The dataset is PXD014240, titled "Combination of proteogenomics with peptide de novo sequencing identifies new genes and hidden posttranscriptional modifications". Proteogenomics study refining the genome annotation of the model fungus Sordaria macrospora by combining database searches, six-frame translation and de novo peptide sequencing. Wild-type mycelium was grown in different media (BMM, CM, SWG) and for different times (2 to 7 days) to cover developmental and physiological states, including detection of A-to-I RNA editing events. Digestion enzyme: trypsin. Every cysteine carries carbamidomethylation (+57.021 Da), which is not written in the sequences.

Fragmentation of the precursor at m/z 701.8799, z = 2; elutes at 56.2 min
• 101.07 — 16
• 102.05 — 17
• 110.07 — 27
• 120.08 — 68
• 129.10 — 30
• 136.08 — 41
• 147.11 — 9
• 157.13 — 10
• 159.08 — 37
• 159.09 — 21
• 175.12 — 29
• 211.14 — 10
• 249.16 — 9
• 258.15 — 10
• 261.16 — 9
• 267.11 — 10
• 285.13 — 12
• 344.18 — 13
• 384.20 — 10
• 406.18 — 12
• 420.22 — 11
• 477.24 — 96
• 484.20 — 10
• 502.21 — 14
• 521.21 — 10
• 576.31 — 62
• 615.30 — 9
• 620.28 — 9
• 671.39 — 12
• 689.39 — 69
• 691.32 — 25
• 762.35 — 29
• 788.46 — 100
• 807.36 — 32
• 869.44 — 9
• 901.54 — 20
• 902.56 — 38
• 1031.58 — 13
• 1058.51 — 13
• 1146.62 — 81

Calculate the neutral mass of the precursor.
1401.745 Da, obtained as 2 × (m/z − 1.00728).

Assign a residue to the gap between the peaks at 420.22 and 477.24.
Taking the difference yields 57.02, in agreement with glycine (G), residue mass 57.02.

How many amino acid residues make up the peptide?
Length: 14 residues.

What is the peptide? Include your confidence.
1. SAVDEIVLVGGSTR	99%

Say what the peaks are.
y1 175.12; y4 420.22; y5 477.24; y6 576.31; y7 689.39; y8 788.46; y9 901.54; b2 159.08; b3 258.15; b5 502.21; b6 615.30; y7-H2O 671.39; b5-H2O 484.20; imm. E 102.05

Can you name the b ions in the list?
b2, b3, b5 and b6.

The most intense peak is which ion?
m/z 788.46 is assigned as y8, that is, the last 8 residues (VLVGGSTR), charge 1+.

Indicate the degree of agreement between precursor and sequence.
A theoretical m/z of 701.8805 puts the error at -0.8 ppm.